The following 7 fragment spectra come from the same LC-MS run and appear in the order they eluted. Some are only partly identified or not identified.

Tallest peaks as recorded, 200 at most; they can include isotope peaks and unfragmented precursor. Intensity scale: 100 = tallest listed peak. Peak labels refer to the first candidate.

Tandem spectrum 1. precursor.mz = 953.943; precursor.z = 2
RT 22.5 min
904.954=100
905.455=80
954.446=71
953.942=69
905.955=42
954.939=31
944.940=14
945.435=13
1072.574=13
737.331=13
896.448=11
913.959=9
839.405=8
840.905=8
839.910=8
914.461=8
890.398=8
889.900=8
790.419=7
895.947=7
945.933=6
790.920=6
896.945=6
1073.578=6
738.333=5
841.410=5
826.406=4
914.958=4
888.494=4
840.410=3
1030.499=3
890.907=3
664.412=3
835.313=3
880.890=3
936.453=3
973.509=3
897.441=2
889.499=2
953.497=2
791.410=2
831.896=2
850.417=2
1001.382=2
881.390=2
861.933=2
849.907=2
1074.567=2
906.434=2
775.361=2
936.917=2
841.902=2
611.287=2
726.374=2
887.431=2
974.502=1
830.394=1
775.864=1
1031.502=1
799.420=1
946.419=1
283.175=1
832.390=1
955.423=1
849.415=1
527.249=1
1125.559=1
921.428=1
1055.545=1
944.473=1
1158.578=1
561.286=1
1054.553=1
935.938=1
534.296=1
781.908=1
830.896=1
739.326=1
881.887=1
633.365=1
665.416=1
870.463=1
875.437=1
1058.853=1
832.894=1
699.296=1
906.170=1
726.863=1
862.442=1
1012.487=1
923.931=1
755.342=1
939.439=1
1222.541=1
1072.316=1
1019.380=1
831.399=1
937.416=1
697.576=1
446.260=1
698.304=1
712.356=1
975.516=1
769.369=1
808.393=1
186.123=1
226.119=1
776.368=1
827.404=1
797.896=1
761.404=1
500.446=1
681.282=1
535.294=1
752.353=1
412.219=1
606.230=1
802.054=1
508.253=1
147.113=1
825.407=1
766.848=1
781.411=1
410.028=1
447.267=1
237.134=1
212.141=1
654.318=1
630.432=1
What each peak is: 147.11 is y1; 226.12 is internal GAP; 534.30 is y5; 611.29 is b7; 633.37 is y6; 726.86 is y14^2+; 737.33 is b9-H3PO4; 738.33 is b9-H3PO4 isotope; 790.42 is y17-H3PO4^2+; 790.92 is y17-H3PO4^2+ isotope; 830.39 is y17-H2O^2+; 830.90 is y17-H2O^2+ isotope; 831.40 is y17-H2O^2+ 2nd isotope; 831.90 is b19-H3PO4^2+; 835.31 is b9; 839.41 is y17^2+; 839.91 is y17^2+ isotope; 840.41 is y17^2+ 2nd isotope; 870.46 is y9-H2O; 880.89 is b19^2+; 881.39 is b19^2+ isotope; 881.89 is b19^2+ 2nd isotope; 888.49 is y9; 889.50 is y9 isotope; 904.95 is precursor-H3PO4^2+; 905.46 is precursor-H3PO4^2+ isotope; 905.96 is precursor-H3PO4^2+ 2nd isotope; 921.43 is b11-H3PO4; 944.94 is precursor-H2O^2+; 945.44 is precursor-H2O^2+ isotope; 945.93 is precursor-H2O^2+ 2nd isotope; 953.94 is precursor^2+; 954.45 is precursor^2+ isotope; 1001.38 is b11-H2O; 1019.38 is b11; 1054.55 is y11-H2O; 1055.55 is y11-NH3; 1072.57 is y11; 1073.58 is y11 isotope; 1222.54 is y12-NH3
Peptide: GGDGAPRGS[Phospho]PSPASVSSGRK
Posterior probability: 0.90
Taxon: Mus musculus

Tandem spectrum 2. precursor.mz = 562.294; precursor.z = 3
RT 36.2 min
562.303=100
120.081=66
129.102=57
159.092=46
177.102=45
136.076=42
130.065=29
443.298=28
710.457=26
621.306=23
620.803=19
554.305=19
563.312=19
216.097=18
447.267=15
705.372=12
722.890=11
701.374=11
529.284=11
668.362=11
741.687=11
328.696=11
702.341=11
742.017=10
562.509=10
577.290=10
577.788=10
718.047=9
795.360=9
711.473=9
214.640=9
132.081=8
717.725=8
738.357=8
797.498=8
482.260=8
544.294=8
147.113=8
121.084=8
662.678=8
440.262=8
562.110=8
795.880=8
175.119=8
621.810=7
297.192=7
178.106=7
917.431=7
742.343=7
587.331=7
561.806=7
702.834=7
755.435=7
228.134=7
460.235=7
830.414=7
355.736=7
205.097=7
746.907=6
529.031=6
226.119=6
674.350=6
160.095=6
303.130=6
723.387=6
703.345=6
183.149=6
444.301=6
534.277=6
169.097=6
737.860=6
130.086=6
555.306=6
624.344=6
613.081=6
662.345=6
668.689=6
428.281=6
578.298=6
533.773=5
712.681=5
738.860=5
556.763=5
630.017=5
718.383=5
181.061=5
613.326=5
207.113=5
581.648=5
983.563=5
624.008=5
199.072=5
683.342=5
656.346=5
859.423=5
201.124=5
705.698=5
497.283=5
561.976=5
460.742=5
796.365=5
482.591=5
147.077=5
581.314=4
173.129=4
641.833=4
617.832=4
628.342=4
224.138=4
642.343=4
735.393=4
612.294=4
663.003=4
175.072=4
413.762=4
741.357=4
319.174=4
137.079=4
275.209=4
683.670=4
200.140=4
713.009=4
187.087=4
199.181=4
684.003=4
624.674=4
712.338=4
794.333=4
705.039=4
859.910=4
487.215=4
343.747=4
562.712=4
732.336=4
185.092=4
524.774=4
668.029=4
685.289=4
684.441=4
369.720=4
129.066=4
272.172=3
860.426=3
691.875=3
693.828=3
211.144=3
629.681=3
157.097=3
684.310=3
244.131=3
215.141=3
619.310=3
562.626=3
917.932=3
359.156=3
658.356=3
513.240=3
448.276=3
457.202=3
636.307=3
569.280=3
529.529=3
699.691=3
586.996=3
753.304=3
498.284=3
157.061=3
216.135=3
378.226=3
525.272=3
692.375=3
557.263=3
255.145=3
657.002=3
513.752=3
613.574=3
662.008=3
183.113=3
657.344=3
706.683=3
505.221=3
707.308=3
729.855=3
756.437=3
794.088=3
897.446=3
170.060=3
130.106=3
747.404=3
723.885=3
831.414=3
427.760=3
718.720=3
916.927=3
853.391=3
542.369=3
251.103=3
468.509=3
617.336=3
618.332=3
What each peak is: 129.10 is y1-H2O; 130.09 is y1-NH3; 130.11 is y1-H2O isotope; 147.11 is y1; 159.09 is imm(W); 160.10 is imm(W) isotope; 199.07 is b2-NH3; 216.10 is b2; 275.21 is y2; 303.13 is b3; 355.74 is y7^2+; 443.30 is y4; 444.30 is y4 isotope; 487.22 is b5; 542.37 is y5; 691.88 is y13^2+; 692.38 is y13^2+ isotope; 710.46 is y7; 735.39 is y14^2+; 983.56 is y9
Peptide: SQSPSTNWSPAVPAKK
Posterior probability: 0.99
Taxon: Mus musculus

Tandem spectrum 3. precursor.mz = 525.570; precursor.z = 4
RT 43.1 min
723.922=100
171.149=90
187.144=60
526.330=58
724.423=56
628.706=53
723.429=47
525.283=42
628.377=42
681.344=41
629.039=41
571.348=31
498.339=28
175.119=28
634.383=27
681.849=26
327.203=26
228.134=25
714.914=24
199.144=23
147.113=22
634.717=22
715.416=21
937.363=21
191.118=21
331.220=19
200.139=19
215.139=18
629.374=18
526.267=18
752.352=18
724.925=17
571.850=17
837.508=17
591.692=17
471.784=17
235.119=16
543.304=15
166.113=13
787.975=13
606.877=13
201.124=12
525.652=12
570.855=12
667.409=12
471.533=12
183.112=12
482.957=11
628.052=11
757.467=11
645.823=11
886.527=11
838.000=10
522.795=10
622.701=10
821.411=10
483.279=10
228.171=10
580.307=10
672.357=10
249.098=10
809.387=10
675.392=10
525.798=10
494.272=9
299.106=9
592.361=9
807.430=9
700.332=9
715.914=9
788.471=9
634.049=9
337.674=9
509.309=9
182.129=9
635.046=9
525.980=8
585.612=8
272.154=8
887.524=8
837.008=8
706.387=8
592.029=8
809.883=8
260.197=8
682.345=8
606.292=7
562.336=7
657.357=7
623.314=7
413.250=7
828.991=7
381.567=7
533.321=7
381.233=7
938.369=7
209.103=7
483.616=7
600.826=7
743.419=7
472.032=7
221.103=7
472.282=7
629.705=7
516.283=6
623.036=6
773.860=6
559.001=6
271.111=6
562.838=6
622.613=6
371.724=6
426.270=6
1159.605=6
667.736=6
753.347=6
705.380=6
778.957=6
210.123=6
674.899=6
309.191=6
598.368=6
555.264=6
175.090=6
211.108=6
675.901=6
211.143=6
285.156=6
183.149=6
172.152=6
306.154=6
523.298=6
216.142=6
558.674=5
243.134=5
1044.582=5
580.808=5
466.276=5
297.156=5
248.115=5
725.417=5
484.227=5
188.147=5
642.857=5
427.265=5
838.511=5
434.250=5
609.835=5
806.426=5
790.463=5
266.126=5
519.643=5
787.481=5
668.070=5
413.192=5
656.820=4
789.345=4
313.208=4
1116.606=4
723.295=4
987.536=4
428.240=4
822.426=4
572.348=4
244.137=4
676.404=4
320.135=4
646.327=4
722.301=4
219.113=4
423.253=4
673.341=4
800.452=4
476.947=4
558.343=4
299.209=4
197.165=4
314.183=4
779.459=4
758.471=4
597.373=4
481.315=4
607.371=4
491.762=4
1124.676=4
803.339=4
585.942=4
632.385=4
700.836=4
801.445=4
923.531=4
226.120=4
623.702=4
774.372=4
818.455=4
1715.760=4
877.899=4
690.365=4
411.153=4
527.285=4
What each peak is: 166.11 is y2^2+; 171.15 is a2; 172.15 is a2 isotope; 175.12 is y1; 199.14 is b2; 272.15 is y4^2+; 299.21 is a3; 306.15 is internal PHA; 309.19 is b3-H2O; 313.21 is y2-H2O; 327.20 is b3; 331.22 is y2; 381.23 is y9^3+; 381.57 is y9^3+ isotope; 426.27 is b4; 428.24 is y3-H2O; 434.25 is internal KPHA; 466.28 is y7^2+; 482.96 is y12^3+; 543.30 is y4; 558.67 is y14^3+; 571.35 is y9^2+; 571.85 is y9^2+ isotope; 572.35 is y9^2+ 2nd isotope; 591.69 is y15^3+; 592.03 is y15^3+ isotope; 592.36 is y15^3+ 2nd isotope; 606.88 is y10^2+; 629.37 is internal PHAPLI; 634.38 is y16^3+; 634.72 is y16^3+ isotope; 635.05 is y16^3+ 2nd isotope; 667.41 is y17^3+; 673.34 is y5-NH3; 675.39 is y11^2+; 690.37 is y5; 723.92 is y12^2+; 724.42 is y12^2+ isotope; 724.93 is y12^2+ 2nd isotope; 787.98 is y13^2+; 788.47 is y13^2+ isotope; 801.45 is y6-NH3; 818.46 is y6; 828.99 is y14-NH3^2+; 837.51 is y14^2+; 1124.68 is y9-NH3
Peptide: VVQVVKPHAPLIKFPN[Deamidated]RR
Posterior probability: 0.99

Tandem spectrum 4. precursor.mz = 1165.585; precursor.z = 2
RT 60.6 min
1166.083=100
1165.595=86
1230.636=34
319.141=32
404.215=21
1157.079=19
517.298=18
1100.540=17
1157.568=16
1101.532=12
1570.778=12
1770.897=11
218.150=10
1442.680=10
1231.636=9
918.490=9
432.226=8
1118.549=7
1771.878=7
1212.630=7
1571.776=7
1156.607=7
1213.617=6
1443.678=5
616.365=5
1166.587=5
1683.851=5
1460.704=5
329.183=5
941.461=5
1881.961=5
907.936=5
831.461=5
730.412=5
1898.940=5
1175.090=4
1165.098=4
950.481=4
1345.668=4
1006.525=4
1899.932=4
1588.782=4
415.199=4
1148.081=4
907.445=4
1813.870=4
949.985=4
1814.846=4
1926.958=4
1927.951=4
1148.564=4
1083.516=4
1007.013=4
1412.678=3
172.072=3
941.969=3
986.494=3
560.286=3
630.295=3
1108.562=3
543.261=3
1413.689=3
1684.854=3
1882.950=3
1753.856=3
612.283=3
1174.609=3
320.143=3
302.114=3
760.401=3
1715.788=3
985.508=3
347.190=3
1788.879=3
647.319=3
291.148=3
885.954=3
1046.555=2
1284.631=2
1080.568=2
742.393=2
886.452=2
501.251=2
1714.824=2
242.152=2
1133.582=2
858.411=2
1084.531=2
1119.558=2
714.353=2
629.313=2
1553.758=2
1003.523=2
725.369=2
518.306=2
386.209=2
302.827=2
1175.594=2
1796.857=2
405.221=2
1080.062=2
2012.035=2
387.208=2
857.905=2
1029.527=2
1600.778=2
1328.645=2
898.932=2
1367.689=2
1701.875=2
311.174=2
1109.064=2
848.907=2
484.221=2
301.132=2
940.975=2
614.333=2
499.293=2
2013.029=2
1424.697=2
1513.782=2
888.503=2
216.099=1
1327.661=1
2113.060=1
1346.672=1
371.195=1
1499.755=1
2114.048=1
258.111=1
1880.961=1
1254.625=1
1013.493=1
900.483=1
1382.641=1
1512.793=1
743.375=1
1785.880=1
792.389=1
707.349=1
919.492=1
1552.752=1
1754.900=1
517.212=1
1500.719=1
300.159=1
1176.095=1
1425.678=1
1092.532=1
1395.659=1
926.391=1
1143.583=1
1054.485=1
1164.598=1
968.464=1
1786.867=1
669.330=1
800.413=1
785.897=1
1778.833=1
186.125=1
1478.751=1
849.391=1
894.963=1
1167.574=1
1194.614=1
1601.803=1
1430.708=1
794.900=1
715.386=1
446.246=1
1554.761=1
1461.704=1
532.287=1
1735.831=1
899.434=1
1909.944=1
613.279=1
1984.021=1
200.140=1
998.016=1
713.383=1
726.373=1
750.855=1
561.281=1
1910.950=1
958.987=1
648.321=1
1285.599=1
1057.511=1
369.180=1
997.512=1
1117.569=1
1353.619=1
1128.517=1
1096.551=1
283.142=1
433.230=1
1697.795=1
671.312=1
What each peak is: 172.07 is b2; 200.14 is y2-H2O; 216.10 is internal QS; 218.15 is y2; 242.15 is internal IQ; 258.11 is internal GEA; 291.15 is a3; 300.16 is internal LGE; 301.13 is b3-H2O; 302.11 is b3-NH3; 319.14 is b3; 320.14 is b3 isotope; 329.18 is y3-H2O; 347.19 is y3; 371.20 is internal LGEA; 386.21 is y4-H2O; 404.22 is y4; 405.22 is y4 isotope; 415.20 is b4-NH3; 432.23 is b4; 433.23 is b4 isotope; 499.29 is y5-H2O; 517.30 is y5; 518.31 is y5 isotope; 532.29 is a5; 543.26 is b5-NH3; 560.29 is b5; 616.37 is y6; 629.31 is b6-H2O; 630.30 is b6-NH3; 647.32 is b6; 648.32 is b6 isotope; 713.38 is y7-NH3; 730.41 is y7; 742.39 is b7-H2O; 743.38 is b7-NH3; 760.40 is b7; 785.90 is y15^2+; 831.46 is y8; 848.91 is b16-H2O^2+; 849.39 is b16-NH3^2+; 857.91 is b16^2+; 858.41 is b16^2+ isotope; 885.95 is y17^2+; 886.45 is y17^2+ isotope; 888.50 is b8; 898.93 is b17-NH3^2+; 899.43 is b17-NH3^2+ isotope; 900.48 is y9-H2O; 907.45 is b17^2+; 918.49 is y9; 919.49 is y9 isotope; 940.98 is y18-H2O^2+; 941.46 is y18-NH3^2+; 941.97 is y18-NH3^2+ isotope; 949.99 is y18^2+; 950.48 is y18^2+ isotope; 985.51 is b9-H2O; 986.49 is b9-NH3; 997.51 is y19-H2O^2+; 998.02 is y19-H2O^2+ isotope; 1003.52 is b9; 1006.53 is y19^2+; 1029.53 is y10-NH3; 1046.56 is y10; 1080.06 is y20^2+; 1080.57 is y20^2+ isotope; 1083.52 is b10-NH3; 1092.53 is b21^2+; 1100.54 is b10; 1108.56 is y21^2+; 1109.06 is y21^2+ isotope; 1133.58 is y11; 1157.08 is precursor-NH3^2+; 1165.60 is precursor^2+; 1212.63 is y12-H2O; 1213.62 is y12-NH3; 1230.64 is y12; 1231.64 is y12 isotope; 1284.63 is b12; 1327.66 is y13; 1395.66 is b13-NH3; 1412.68 is b13; 1413.69 is b13 isotope; 1425.68 is y14-NH3; 1442.68 is y14; 1443.68 is y14 isotope; 1552.75 is y15-H2O; 1553.76 is y15-NH3; 1554.76 is y15-NH3 isotope; 1570.78 is y15; 1571.78 is y15 isotope; 1600.78 is b15; 1683.85 is y16; 1684.85 is y16 isotope; 1697.80 is b16-NH3; 1714.82 is b16; 1753.86 is y17-NH3; 1770.90 is y17; 1785.88 is a17; 1796.86 is b17-NH3; 1813.87 is b17; 1880.96 is y18-H2O; 1898.94 is y18; 1899.93 is y18 isotope; 1909.94 is b18-NH3; 1910.95 is b18-NH3 isotope; 1926.96 is b18; 1927.95 is b18 isotope; 2012.04 is y19; 2013.03 is y19 isotope; 2113.06 is b20; 2114.05 is b20 isotope
Peptide: NGFIQSLKDD[Dehydrated]PSQSTNVLGEAK
Posterior probability: 0.75
Lower-ranked matches: NGFIQSLKD[Dehydrated]DPSQSTNVLGEAK (confidence 0.10)
Taxon: Staphylococcus aureus

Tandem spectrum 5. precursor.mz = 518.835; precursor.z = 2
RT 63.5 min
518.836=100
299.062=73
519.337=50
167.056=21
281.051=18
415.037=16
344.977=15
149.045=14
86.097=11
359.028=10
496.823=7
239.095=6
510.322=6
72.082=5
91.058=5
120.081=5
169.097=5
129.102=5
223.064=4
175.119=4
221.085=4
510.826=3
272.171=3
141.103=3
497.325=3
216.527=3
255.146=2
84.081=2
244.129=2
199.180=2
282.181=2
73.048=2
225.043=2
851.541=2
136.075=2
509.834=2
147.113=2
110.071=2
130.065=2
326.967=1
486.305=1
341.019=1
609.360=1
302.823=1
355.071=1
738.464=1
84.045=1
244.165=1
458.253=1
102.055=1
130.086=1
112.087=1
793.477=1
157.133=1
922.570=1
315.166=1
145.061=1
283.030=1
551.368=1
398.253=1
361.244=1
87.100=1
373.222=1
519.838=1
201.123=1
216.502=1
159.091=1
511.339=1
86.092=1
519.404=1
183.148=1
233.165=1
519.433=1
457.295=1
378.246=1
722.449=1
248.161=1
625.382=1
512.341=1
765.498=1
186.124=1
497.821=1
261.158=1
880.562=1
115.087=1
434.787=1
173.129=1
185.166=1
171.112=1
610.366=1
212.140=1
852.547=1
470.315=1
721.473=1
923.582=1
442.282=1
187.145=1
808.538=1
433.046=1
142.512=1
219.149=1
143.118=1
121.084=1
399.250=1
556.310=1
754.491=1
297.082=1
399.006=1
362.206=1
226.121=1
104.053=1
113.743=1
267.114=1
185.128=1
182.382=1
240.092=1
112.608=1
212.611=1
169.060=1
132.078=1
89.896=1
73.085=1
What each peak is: 86.10 is imm(L/I); 87.10 is imm(L/I) isotope; 112.09 is imm(R-NH3); 141.10 is a2; 169.10 is b2; 175.12 is y1; 255.15 is y2-NH3; 272.17 is y2; 282.18 is b3; 373.22 is y3; 378.25 is y6^2+; 434.79 is y7^2+; 470.32 is y8^2+; 486.31 is y4; 509.83 is precursor-H2O^2+; 510.32 is precursor-NH3^2+; 510.83 is precursor-NH3^2+ isotope; 518.84 is precursor^2+; 519.34 is precursor^2+ isotope; 519.84 is precursor^2+ 2nd isotope; 551.37 is b5; 625.38 is y5-NH3; 738.46 is y6-NH3; 765.50 is b7; 851.54 is y7-NH3; 852.55 is y7-NH3 isotope
Peptide: PALLRLTPR
Posterior probability: 0.90
Taxon: Mus musculus

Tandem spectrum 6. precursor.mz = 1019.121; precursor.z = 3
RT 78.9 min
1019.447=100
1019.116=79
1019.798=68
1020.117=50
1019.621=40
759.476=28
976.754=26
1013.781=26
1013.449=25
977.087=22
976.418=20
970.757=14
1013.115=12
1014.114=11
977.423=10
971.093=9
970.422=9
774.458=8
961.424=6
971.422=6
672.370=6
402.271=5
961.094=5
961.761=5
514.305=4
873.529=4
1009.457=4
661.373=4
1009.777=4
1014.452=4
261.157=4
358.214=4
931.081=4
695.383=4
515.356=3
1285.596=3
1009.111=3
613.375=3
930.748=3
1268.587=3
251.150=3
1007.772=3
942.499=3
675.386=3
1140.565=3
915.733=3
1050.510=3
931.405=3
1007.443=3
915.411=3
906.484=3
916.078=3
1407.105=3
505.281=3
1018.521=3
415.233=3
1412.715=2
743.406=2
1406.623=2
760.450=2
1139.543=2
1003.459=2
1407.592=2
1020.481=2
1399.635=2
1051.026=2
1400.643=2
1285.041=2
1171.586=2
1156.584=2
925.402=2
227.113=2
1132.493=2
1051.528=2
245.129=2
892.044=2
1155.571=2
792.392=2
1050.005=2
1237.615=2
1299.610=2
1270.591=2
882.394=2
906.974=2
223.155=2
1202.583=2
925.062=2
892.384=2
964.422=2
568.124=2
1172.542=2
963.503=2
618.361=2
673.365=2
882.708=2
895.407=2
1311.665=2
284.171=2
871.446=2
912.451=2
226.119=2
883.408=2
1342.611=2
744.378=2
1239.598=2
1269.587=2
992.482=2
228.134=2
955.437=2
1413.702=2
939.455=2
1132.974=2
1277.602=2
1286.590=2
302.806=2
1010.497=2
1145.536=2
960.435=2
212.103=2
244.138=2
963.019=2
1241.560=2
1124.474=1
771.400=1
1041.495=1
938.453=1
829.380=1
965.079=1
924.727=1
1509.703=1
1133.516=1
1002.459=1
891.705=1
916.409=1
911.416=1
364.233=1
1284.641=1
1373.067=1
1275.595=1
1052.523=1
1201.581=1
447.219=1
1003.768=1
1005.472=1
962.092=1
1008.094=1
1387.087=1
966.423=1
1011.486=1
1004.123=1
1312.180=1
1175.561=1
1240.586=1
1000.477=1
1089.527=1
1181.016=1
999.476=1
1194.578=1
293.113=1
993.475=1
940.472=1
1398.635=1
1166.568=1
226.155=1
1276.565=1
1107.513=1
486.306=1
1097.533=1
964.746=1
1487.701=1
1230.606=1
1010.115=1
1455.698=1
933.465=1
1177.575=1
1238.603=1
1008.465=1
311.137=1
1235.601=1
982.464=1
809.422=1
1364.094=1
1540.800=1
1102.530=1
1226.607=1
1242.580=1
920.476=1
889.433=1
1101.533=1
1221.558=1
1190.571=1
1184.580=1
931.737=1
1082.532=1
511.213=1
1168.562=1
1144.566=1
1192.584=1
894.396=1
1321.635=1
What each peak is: 227.11 is b2-NH3; 244.14 is b2; 284.17 is y2; 447.22 is b9-H2O^2+; 695.38 is y6; 792.39 is y7-NH3; 809.42 is y7; 882.39 is b16-NH3^2+; 894.40 is y14^2+; 911.42 is b9; 976.42 is y8; 977.42 is y8 isotope; 992.48 is b10-H2O; 1010.50 is b10; 1013.12 is precursor-H2O^3+; 1013.45 is precursor-NH3^3+; 1013.78 is precursor-NH3^3+ isotope; 1014.11 is precursor-NH3^3+ 2nd isotope; 1014.45 is precursor-NH3^3+ 3rd isotope; 1139.54 is b11; 1181.02 is b20^2+; 1240.59 is a12; 1241.56 is y20^2+; 1268.59 is b12; 1269.59 is b12 isotope; 1270.59 is b12 2nd isotope; 1275.60 is y10; 1276.57 is y21-NH3^2+; 1285.04 is y21^2+; 1399.64 is b13; 1400.64 is b13 isotope; 1406.62 is y24^2+
Peptide: SRSGVSSSYVEEMYFAWLENPQSVHK, carrying a calcium ion in place of two protons (+37.947 Da) at an undetermined site
Posterior probability: 0.40
Lower-ranked matches: something unlisted (confidence 0.60)

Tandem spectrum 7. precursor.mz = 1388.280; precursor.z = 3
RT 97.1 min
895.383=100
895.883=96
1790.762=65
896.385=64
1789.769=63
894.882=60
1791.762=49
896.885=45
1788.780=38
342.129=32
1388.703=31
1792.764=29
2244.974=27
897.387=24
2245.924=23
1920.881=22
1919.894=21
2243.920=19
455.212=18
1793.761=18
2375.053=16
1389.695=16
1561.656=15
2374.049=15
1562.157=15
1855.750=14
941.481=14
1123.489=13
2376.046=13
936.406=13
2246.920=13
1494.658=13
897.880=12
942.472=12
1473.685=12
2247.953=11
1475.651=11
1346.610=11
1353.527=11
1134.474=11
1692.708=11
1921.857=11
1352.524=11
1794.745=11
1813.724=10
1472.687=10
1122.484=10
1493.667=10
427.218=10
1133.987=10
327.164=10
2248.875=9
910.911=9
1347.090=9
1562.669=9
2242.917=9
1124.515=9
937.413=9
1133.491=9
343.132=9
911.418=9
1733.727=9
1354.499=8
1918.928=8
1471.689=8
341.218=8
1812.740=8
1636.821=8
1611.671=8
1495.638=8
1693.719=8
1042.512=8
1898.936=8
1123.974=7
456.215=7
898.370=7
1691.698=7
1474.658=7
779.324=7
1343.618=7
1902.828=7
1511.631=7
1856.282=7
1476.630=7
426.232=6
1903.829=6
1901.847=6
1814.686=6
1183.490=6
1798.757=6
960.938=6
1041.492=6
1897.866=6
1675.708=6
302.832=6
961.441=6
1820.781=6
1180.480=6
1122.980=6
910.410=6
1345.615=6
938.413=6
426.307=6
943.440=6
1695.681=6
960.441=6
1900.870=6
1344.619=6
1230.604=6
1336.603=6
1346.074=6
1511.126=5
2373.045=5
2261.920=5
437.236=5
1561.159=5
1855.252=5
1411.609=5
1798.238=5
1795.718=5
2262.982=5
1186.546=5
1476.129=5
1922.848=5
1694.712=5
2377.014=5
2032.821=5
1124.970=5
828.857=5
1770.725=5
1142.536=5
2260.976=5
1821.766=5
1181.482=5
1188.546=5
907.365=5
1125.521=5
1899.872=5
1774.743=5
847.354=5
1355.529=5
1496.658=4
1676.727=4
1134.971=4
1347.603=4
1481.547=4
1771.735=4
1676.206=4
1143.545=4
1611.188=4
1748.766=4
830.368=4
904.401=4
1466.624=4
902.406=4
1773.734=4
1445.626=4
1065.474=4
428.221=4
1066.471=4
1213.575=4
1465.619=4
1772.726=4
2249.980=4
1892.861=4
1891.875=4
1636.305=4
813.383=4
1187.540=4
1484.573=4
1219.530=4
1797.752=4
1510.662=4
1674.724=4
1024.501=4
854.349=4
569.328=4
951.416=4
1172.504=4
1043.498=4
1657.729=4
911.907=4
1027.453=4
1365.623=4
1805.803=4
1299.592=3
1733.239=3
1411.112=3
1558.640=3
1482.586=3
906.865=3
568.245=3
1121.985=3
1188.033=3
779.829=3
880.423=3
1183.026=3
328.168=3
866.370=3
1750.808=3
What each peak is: 327.16 is internal PSAA; 328.17 is internal PSAA isotope; 341.22 is b4; 426.23 is internal PSAAV; 437.24 is internal EIPP; 569.33 is b6; 813.38 is b8; 847.35 is y7-H2O; 894.88 is y16^2+; 895.38 is y16^2+ isotope; 895.88 is y16^2+ 2nd isotope; 896.39 is y16^2+ 3rd isotope; 936.41 is y8; 937.41 is y8 isotope; 938.41 is y8 2nd isotope; 951.42 is y17^2+; 1041.49 is b10; 1142.54 is b11; 1143.55 is b11 isotope; 1180.48 is y10; 1181.48 is y10 isotope; 1183.49 is y21^2+; 1213.58 is b12; 1352.52 is y12; 1353.53 is y12 isotope; 1411.11 is y26^2+; 1411.61 is y26^2+ isotope; 1466.62 is y27-H2O^2+; 1471.69 is b14; 1472.69 is b14 isotope; 1473.69 is b14 2nd isotope; 1475.65 is y27^2+; 1481.55 is y13; 1511.13 is y28^2+; 1511.63 is y28^2+ isotope; 1561.66 is y29^2+; 1562.16 is y29^2+ isotope; 1562.67 is y29^2+ 2nd isotope; 1611.19 is y30^2+; 1675.71 is y31^2+; 1676.21 is y31^2+ isotope; 1691.70 is y15; 1692.71 is y15 isotope; 1693.72 is y15 2nd isotope; 1694.71 is y15 3rd isotope; 1733.24 is y32^2+; 1733.73 is y32^2+ isotope; 1770.73 is y16-H2O; 1771.74 is y16-H2O isotope; 1772.73 is y16-H2O 2nd isotope; 1773.73 is y16-H2O 3rd isotope; 1788.78 is y16; 1789.77 is y16 isotope; 1790.76 is y16 2nd isotope; 1791.76 is y16 3rd isotope; 1797.75 is y33^2+; 1855.25 is y34^2+; 1855.75 is y34^2+ isotope; 1901.85 is y17; 1902.83 is y35-H2O^2+; 2248.88 is y20-H2O
Peptide: LGLGIDEDEVTAEEPSAAVPDEIPPLEGDEDASRMEEVD plus an aluminium ion in place of three protons (+23.958 Da), site not determined
Posterior probability: 0.40
Lower-ranked matches: something unlisted (confidence 0.60)

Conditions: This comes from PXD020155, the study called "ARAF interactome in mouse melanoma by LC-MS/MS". The sample was taken from Mus musculus. Conditions of this sample: strain: NRAS-mutated mouse melanoma cells; material: cultured melanoma cells; medium: HAM F-12 with 10% fetal bovine serum; extract: anti-ARAF immunoprecipitation, on-bead tryptic digest. Protease: trypsin. Instrument and fragmentation method: Q Exactive HF-X, HCD.